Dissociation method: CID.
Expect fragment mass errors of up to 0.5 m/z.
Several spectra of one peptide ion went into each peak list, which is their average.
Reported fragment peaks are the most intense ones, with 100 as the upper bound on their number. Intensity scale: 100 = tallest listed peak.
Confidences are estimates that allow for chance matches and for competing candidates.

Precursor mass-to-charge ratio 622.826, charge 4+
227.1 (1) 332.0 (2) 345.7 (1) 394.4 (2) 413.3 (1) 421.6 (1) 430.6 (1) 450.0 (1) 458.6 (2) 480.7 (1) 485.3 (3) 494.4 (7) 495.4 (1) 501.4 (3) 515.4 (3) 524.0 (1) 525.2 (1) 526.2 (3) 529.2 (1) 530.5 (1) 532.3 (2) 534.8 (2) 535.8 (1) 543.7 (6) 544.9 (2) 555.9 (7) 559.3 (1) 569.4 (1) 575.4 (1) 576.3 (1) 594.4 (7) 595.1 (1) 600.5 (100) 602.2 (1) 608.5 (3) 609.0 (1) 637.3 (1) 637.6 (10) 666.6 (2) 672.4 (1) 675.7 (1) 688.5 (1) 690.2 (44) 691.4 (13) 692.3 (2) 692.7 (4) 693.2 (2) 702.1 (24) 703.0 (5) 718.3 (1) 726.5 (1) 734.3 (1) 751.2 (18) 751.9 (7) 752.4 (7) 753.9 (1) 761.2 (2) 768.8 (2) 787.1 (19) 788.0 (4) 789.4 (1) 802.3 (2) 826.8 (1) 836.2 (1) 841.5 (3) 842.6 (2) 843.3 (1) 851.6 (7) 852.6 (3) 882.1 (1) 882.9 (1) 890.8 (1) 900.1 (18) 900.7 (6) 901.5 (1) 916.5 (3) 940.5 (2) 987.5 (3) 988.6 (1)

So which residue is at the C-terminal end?
Residue: arginine (R).

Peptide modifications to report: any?
Nope.

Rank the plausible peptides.
1. DRFLSAPEAVEYGLVDSILTHR (confident)

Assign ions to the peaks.
494.4  b9^2
526.2  y4
532.3  b4
543.7  b10^2
555.9  y10^2
600.5  y16^3
608.5  b11^2
637.6  y11^2
690.2  b6 or b12^2
702.1  y12^2
751.2  y13^2
787.1  y14^2
841.5  y7
842.6  y7 iso1
851.6  y15^2
900.1  y16^2
987.5  b9
988.6  b9 iso1